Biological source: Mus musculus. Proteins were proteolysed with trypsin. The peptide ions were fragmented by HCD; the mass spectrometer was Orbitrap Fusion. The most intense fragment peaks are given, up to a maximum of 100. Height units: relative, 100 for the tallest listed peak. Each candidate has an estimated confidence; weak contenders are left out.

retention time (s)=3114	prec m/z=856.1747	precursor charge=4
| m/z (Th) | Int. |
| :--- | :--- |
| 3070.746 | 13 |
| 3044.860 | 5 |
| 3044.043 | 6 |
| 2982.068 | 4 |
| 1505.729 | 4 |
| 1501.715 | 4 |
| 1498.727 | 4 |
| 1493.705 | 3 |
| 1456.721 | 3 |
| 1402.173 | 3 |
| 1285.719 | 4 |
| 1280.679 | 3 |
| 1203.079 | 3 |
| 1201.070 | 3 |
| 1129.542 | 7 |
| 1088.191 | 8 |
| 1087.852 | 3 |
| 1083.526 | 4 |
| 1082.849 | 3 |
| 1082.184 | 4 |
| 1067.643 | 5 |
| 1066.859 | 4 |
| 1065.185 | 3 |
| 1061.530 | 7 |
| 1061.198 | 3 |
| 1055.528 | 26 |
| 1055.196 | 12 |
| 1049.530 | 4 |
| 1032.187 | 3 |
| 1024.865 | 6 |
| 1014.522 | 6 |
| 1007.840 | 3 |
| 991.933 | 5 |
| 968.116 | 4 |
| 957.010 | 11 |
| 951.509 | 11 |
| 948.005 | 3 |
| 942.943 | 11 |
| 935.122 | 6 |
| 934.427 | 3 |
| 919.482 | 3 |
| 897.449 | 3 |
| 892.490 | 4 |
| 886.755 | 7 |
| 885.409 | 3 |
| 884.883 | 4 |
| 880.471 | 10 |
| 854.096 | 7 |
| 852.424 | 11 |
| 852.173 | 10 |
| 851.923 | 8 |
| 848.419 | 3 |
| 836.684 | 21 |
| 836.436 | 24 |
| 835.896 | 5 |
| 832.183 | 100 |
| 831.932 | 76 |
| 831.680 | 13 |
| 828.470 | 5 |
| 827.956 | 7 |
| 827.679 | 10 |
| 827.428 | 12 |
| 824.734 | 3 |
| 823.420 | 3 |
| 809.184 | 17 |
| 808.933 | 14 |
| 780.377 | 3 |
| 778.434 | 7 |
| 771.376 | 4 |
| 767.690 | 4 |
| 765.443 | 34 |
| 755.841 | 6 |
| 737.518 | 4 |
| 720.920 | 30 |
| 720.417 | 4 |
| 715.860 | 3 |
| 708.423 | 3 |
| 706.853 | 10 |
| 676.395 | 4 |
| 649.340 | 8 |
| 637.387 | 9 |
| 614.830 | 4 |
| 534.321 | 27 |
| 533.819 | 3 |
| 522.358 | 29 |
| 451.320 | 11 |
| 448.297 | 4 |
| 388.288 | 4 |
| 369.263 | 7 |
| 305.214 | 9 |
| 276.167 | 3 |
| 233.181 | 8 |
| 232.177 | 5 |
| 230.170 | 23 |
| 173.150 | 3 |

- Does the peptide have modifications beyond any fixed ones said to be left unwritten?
  Yes. Reportable: a TMTpro tag on the N-terminus, a TMTpro tag on K1, carbamidomethylation on C6, phosphorylation on S7, a TMTpro tag on K14 and a TMTpro tag on K21.

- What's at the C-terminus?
  Lysine, i.e. K.

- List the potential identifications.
  (tmtpro)-K(tmtpro)GTGDC(cam)S(ph)DEEVDGK(tmtpro)ADGADAK(tmtpro)
Chance of being right: 99%

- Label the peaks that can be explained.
  305.214 -> tag ion | 369.263 -> b_1^2+ | 448.297 -> b_3^2+ | 451.320 -> y_1 | 522.358 -> y_2 | 534.321 -> b_5^2+ | 637.387 -> y_3 | 676.395 -> DGK(tmtpro)A internal | 708.423 -> y_4 | 720.920 -> y_9^2+ | 737.518 -> b_1 | 765.443 -> y_5 | 778.434 -> y_10^2+ | 831.680 -> p-H3PO4^4+ | 851.923 -> p-NH3^4+ | 852.173 -> p-NH3^4+ M+1 | 852.424 -> p-NH3^4+ M+2 | 880.471 -> y_6 | 892.490 -> y_12^2+ | 948.005 -> y_13-H2O^2+ | 951.509 -> y_7 | 957.010 -> y_13^2+ | 1014.522 -> y_14^2+ | 1067.643 -> b_5

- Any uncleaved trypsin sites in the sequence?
  2, namely after K1 and K14.

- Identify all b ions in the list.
  b1, b3 and b5.